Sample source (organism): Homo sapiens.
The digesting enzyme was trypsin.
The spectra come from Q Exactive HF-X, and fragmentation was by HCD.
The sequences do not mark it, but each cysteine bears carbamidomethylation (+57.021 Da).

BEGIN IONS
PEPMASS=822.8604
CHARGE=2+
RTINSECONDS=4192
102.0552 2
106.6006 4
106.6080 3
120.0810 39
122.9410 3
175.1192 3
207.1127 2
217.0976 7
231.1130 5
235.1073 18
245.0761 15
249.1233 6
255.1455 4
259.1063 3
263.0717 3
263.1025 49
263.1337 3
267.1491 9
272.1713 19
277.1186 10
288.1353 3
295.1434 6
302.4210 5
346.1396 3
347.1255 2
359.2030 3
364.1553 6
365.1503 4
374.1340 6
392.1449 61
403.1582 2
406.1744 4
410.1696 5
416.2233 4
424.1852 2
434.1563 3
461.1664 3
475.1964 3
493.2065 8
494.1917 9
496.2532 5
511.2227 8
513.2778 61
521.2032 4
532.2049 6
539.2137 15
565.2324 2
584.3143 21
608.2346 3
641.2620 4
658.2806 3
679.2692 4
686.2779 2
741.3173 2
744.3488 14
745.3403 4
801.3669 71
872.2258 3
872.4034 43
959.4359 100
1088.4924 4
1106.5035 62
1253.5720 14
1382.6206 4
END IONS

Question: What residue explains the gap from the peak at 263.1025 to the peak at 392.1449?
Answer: Gap of 129.0424 observed, consistent with residue mass 129.0426 for glutamate (E).

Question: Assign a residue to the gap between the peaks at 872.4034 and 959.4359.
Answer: Here the gap is 87.0325, a match for serine (S) with its residue mass of 87.0320.

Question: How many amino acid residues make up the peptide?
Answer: Peptide length = 15 residues.

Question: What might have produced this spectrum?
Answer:
  FDEFFSAGCAPGSPR, probability 0.99

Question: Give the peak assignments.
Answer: immonium E 102.0552, immonium F 120.0810, y1 175.1192, a2 235.1073, DE internal 245.0761, EF-28 internal 249.1233, y2-17 255.1455, EF-18 internal 259.1063, b2 263.1025, FF-28 internal 267.1491, y2 272.1713, EF internal 277.1186, FF internal 295.1434, y3 359.2030, b3-18 374.1340, b3 392.1449, EFF-18 internal 406.1744, y4 416.2233, EFF internal 424.1852, y5-17 496.2532, y5 513.2778, b4-18 521.2032, b4 539.2137, y6 584.3143, b5 686.2779, y7 744.3488, y8 801.3669, y9 872.4034, y10 959.4359, y11-18 1088.4924, y11 1106.5035, y12 1253.5720, y13 1382.6206

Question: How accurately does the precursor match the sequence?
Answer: Theoretical m/z = 822.8592, thus error = +1.5 ppm.

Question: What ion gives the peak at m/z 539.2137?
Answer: For m/z 539.2137, the assignment is b4: the first 4 residues (FDEF), charge 1+.

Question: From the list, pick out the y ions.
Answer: y1, y2, y3, y4, y5, y6, y7, y8, y9, y10, y11, y12 and y13.

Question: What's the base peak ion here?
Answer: m/z 959.4359 represents y10, namely the last 10 residues (SAGCAPGSPR), charge 1+.